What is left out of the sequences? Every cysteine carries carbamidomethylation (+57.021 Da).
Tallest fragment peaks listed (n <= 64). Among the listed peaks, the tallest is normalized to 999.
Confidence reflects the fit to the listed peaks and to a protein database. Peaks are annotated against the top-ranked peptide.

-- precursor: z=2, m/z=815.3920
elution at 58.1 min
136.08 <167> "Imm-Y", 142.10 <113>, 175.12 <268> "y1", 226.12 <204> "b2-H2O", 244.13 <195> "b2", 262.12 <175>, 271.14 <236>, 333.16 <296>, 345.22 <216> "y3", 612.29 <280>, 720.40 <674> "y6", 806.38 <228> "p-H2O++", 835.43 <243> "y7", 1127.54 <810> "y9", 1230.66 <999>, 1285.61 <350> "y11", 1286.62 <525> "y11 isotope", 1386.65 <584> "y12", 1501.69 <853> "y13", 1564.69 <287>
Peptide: KDTGTYEDFVEGLR (confidence 0.99)
Theoretical neutral mass: 1628.7682 Da | Explained intensity: 69% | Bond coverage: 8 of 13 | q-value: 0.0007 | From protein: Myosin light chain 3 (Myl3, P09542) | Organism: Mus musculus | Precursor neutral mass: 1628.769 Da | Termini: one end was not made by the enzyme | Order not shown by the fragments: G4-T5, Y6-E7, F9-E11, G12-L13

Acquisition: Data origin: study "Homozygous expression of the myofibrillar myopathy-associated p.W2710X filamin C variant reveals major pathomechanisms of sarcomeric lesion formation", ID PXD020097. The sample was prepared from Mus musculus. Experimental condition: material: soleus muscle fiber sarcoplasm, laser-microdissected; extract: tryptic digest. Protease: trypsin. Data acquired on Q Exactive.